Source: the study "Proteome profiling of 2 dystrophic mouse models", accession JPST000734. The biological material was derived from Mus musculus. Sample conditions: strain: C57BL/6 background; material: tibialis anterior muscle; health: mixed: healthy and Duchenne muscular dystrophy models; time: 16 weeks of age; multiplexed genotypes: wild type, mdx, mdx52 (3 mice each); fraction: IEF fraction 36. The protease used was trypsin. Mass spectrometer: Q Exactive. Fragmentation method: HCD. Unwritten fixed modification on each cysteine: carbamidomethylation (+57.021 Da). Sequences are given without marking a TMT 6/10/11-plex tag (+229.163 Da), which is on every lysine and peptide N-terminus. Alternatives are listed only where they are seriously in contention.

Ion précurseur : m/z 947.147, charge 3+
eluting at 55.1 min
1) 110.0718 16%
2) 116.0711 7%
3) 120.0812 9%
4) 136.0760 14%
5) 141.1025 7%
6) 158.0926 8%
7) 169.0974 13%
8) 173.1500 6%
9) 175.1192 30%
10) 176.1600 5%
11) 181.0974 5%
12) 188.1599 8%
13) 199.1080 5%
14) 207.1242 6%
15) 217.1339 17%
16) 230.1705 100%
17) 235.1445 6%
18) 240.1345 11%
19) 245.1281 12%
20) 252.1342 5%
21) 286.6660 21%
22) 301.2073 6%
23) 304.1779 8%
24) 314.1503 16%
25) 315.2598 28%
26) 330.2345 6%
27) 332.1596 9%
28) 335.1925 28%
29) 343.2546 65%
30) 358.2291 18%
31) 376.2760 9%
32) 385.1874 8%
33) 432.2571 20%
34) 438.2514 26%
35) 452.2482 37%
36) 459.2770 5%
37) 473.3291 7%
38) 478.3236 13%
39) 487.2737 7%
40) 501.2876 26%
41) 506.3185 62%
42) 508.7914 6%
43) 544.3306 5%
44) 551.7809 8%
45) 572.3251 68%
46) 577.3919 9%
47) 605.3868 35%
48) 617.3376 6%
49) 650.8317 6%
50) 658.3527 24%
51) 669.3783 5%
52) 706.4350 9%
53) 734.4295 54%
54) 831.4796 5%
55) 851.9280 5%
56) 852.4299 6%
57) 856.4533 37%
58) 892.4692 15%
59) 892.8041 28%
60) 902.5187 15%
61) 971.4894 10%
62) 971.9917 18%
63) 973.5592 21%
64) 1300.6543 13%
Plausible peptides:
1. QE[+14.0157]APPHIFSISDNAYQFM[+15.9949]LTDR [40%]
Ion assignments:
110.07	H immonium
120.08	F immonium
136.08	Y immonium
158.09	y1-NH3+
175.12	y1+
230.17	tag ion
330.23	a1+
358.23	b1+
452.25	b6++
501.29	b2+
508.79	b7++
544.33	a3+
572.33	b3+
669.38	b4+